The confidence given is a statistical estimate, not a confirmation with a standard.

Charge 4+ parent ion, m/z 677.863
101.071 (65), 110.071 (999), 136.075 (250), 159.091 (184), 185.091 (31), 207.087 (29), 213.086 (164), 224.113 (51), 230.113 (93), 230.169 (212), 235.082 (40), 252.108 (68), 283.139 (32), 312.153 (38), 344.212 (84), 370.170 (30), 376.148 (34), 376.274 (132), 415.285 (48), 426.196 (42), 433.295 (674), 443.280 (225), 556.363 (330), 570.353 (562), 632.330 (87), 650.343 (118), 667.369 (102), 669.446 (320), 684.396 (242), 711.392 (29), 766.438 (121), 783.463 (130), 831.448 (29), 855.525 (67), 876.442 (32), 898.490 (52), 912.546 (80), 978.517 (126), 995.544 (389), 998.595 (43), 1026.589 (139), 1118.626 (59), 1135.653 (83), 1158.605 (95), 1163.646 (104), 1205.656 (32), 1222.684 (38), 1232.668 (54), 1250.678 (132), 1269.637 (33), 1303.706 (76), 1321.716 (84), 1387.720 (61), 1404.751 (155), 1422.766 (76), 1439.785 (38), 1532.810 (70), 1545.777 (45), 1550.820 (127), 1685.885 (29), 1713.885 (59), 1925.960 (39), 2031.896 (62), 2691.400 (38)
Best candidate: [+229.1629]-NVIIWGNHSATQYPDVNHGK[+229.1629], 99%
Modified residues: a TMT 6/10/11-plex tag on the N-terminus and a TMT 6/10/11-plex tag on K20; Chemical formula: C116[13C]8H188N32[15N]2O34; Calculated mass: 2707.4236 Da; Order not fixed by the main ion series: none
Annotation:
376.27,y1
433.30,y2
570.35,y3
684.40,y4
783.46,y5
898.49,y6
995.54,y7
1158.61,y8
1387.72,y10
1545.78,y12
344.21,b1
443.28,b2
556.36,b3
669.45,b4
855.53,b5
912.55,b6
1026.59,b7
1163.65,b8
1250.68,b9
1321.72,b10
1422.77,b11
1550.82,b12
1713.89,b13
1925.96,b15
667.37,y4-NH3
766.44,y5-NH3
978.52,y7-NH3
1269.64,y9-NH3
1232.67,b9-H2O
1303.71,b10-H2O
1404.75,b11-H2O
1532.81,b12-H2O
415.29,a2
998.60,a7
1135.65,a8
1222.68,a9
1685.89,a13
185.09,internal PD-CO
213.09,internal PD
224.11,internal NH-CO
230.11,internal TQ
252.11,internal NH
312.15,internal PDV
376.15,internal YPD
426.20,internal PDVN
101.07,Q immonium
110.07,H immonium
136.08,Y immonium
159.09,W immonium
230.17,cleaved tag

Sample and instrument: The sample was sourced from Nematostella vectensis. Sample conditions: material: decellularized mesoglea (extracellular matrix). Enzyme: trypsin. Instrument for these spectra: Q Exactive.